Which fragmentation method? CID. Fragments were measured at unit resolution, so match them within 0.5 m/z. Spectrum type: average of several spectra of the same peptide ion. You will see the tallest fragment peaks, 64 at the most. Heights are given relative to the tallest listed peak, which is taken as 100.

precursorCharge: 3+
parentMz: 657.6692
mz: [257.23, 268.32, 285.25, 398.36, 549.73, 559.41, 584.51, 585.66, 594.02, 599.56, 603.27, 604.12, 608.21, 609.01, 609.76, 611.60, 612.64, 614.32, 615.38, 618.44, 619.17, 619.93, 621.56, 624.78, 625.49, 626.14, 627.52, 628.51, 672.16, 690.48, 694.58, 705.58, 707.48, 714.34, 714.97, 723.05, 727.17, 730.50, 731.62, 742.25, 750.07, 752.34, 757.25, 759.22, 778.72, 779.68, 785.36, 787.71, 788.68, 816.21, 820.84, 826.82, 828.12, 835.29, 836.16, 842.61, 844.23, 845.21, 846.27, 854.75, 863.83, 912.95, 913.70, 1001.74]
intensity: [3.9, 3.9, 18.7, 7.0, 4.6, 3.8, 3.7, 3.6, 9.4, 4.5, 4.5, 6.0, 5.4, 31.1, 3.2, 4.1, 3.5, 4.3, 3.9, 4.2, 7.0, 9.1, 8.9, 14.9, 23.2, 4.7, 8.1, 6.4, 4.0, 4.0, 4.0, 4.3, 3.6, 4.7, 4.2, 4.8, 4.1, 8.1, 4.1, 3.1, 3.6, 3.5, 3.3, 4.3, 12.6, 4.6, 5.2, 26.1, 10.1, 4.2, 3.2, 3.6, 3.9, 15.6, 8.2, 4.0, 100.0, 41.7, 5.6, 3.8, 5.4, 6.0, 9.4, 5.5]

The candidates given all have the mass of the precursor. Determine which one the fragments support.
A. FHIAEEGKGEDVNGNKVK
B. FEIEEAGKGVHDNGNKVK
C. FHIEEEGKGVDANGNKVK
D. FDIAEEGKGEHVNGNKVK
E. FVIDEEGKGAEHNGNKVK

C (FHIEEEGKGVDANGNKVK). In terms of matched b and y ions, the counts are 11 for A, 5 for B, 15 for C, 5 for D and 6 for E.

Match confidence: 0.99
What each peak is: a2 = 257.23, b2 = 285.25, b3 = 398.36, y12^2 = 594.02, y17^3 = 609.01, b11^2 = 621.56, y14^2 = 723.05, y7 = 730.50, y7+i = 731.62, y15-18^2 = 778.72, b6 = 785.36, y15^2 = 787.71, b7 = 842.61, y16^2 = 844.23, y10 = 1001.74